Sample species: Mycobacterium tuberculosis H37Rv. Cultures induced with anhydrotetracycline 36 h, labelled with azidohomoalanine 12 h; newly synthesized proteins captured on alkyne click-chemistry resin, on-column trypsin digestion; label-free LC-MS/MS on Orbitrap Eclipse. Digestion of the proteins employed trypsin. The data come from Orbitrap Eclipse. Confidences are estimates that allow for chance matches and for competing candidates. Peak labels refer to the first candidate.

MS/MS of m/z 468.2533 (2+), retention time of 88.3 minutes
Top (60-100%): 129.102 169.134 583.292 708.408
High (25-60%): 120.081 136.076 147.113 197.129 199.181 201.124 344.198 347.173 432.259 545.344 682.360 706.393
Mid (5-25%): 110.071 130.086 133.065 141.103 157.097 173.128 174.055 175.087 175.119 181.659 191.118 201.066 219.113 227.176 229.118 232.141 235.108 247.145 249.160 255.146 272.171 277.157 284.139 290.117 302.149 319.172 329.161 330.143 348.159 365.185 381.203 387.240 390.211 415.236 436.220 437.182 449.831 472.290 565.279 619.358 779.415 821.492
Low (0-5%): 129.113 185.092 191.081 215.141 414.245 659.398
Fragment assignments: y1 147.11 | y2 365.19 | y3 436.22 | y4 583.29 | y5 682.36 | y6 779.42 | y6++ 390.21 | b2 157.10 | y1-NH3 130.09 | y2-H2O 347.17 | y2-NH3 348.16 | y4-H2O 565.28 | a2 129.10 | internal PVF 344.20 | internal PVFA 415.24 | internal FAW(+31.99) 437.18 | immonium F 120.08
Interpretation: GVPVFAW(+31.99)K
How sure: 0.90
PTMs: dioxidation on W7
Monoisotopic mass: 934.4913 Da
Intensity explained: 35%
Order not fixed by the main ion series: G1-V2